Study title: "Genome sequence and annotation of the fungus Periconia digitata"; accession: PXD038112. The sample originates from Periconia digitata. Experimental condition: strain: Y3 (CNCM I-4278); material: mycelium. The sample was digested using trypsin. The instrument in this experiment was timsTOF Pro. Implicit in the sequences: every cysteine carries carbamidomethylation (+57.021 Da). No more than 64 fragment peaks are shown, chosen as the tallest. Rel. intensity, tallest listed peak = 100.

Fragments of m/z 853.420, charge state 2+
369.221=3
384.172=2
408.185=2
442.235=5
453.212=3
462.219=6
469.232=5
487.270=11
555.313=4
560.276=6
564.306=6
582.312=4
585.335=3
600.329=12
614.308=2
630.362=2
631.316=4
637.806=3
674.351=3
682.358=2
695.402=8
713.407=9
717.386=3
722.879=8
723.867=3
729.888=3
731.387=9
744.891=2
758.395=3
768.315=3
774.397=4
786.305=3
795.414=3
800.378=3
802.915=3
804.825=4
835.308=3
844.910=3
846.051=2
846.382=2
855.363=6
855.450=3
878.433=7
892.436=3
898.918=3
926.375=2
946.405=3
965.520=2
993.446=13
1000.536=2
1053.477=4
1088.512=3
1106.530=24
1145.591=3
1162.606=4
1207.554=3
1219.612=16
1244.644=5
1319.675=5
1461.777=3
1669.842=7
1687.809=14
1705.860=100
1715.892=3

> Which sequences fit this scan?
GTTQVLLDM[+15.9949]GLVDEAK
Chance of being right: 90%

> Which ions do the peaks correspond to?
1705.860 = precursor, 1106.530 = y10, 1219.612 = y11, 993.446 = y9, 600.329 = b6, 713.407 = b7, 731.387 = y7, 695.402 = b7-H2O, 462.219 = y4, 1244.644 = b12, 469.232 = b5-H2O, 774.397 = y14²⁺, 844.910 = precursor-NH3²⁺, 1088.512 = y10-H2O, 723.867 = y13²⁺

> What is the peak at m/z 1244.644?
At m/z 1244.644 the ion is b12, which denotes the first 12 residues (GTTQVLLDMGLV), charge 1+.

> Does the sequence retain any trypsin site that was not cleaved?
Missed cleavages: none.

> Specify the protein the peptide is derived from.
Amine oxidase domain-containing protein (PDIGIT_LOCUS4930, A0A9W4XT58), residues 648 to 663.

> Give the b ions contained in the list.
b6, b7 and b12.